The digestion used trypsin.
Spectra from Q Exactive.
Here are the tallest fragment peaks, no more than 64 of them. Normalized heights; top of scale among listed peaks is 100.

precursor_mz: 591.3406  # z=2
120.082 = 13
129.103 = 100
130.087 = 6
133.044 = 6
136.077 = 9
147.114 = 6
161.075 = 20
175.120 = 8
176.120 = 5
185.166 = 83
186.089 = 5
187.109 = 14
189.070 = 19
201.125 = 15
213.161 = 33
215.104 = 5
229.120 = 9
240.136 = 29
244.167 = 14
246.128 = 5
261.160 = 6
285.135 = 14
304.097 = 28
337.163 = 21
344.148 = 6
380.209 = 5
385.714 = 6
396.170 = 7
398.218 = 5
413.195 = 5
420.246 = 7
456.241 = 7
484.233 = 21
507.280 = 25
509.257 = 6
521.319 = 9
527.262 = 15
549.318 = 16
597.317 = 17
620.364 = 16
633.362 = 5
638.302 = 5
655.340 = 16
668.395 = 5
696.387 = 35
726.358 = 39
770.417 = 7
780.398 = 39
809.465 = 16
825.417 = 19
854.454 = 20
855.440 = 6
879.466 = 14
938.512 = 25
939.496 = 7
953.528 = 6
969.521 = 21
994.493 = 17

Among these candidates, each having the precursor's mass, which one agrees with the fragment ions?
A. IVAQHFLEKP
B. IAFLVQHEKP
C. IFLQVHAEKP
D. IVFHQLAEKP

Candidate A: IVAQHFLEKP.

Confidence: secure, 99%
Interpreted peaks: a2 185.166 | b6 696.387 | b2 213.161 | b8 938.512 | y8 969.521 | int AQH 337.163 | int AQHF 484.233 | b7 809.465 | b5 549.318 | int HFLE 527.262 | y2 244.167 | Imm-F 120.082 | a5 521.319 | y6 770.417 | y6(2+) 385.714 | y5 633.362 | a6 668.395 | int HFL 398.218 | int QHF 413.195